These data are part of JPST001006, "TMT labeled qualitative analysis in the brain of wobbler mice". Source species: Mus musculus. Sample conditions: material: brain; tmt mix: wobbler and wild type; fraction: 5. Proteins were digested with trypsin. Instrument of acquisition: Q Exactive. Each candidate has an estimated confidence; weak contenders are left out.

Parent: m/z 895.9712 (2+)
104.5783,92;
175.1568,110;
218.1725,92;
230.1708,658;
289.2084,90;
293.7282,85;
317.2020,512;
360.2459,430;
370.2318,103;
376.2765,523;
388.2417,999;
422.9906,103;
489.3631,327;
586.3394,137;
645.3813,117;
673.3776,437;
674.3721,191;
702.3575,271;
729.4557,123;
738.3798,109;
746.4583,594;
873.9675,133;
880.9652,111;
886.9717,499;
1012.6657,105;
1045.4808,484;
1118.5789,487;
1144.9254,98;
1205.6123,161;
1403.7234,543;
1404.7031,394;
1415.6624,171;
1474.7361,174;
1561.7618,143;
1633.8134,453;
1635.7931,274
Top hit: (tmt)-SAPTSPC(cam)DQELK(tmt) [0.99]
Calculated monoisotopic mass: 1789.9286 Da | Mass error: -0.4 ppm | Share of listed intensity explained: 75% | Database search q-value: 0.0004 | Protein match: Protein kinase C epsilon type (Prkce, P16054) | Species: Mus musculus | Observed mass: 1789.928 Da | Order taken from the database: P3-T4, P6-D8, Q9-E10
Peak assignments: 388.24 = b2; 230.17 = whole tag; 746.46 = y4; 1403.72 = y10; 376.28 = y1; 317.20 = b1; 886.97 = parent-H2O^2+; 1118.58 = y7; 1045.48 = b8; 673.38 = b5; 360.25 = a2; 489.36 = y2; 702.36 = y10^2+; 1474.74 = y11; 1415.66 = b11; 1205.61 = y8; 586.34 = b4; 645.38 = a5; 370.23 = b2-H2O; 289.21 = a1